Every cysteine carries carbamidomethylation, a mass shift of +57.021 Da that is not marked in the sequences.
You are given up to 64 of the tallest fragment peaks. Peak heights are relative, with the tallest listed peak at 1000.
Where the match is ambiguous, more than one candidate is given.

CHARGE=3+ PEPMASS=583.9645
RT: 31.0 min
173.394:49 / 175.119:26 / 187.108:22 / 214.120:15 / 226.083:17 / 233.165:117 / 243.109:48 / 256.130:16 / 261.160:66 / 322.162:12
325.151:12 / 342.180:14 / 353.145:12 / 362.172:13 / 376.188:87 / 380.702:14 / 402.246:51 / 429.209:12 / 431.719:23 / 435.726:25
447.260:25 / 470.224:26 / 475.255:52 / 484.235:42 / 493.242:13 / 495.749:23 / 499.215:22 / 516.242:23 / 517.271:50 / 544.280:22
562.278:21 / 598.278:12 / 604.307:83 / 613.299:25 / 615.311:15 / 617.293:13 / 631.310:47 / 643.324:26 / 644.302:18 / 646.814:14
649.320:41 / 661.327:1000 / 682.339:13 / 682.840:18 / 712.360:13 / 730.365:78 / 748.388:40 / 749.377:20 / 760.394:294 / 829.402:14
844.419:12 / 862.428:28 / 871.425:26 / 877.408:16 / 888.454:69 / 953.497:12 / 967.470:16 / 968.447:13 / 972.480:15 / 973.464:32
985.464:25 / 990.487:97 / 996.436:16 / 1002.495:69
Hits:
1. IFDVSSVNQVGSDQVR (0.99)
Modifications: none | Chemical formula: C74H120N22O27 | Intensity explained: 81% | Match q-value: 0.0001 | Source protein: Heme-binding protein A (hbpA, A0A0D8FTQ9) | Neutral mass: 1748.872 Da
Explained peaks: {"175.119": "y1", "187.108": "int. VS", "214.120": "int. VN", "233.165": "a2", "243.109": "int. NQ", "261.160": "b2", "322.162": "y6-H2O++", "342.180": "int. VNQ", "362.172": "int. FDV", "376.188": "b3", "380.702": "y7++", "402.246": "y3", "429.209": "int. SVNQ", "435.726": "y8-H2O++", "447.260": "a4", "475.255": "b4", "493.242": "y9-NH3++", "517.271": "y4", "544.280": "b5-H2O", "604.307": "y5", "631.310": "b6-H2O", "643.324": "y6-H2O", "644.302": "y6-NH3", "649.320": "b6", "661.327": "y6", "748.388": "b7", "760.394": "y7", "844.419": "b8-H2O", "862.428": "b8", "871.425": "y8-NH3", "888.454": "y8", "972.480": "b9-H2O", "973.464": "b9-NH3", "985.464": "y9-NH3", "990.487": "b9", "1002.495": "y9"}

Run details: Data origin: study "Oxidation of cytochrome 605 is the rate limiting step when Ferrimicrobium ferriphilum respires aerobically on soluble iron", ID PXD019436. Derived from Ferrimicrobium acidiphilum DSM 19497. Enzyme used for proteolysis: trypsin. Fragmentation was carried out by HCD, with Orbitrap Fusion as the instrument.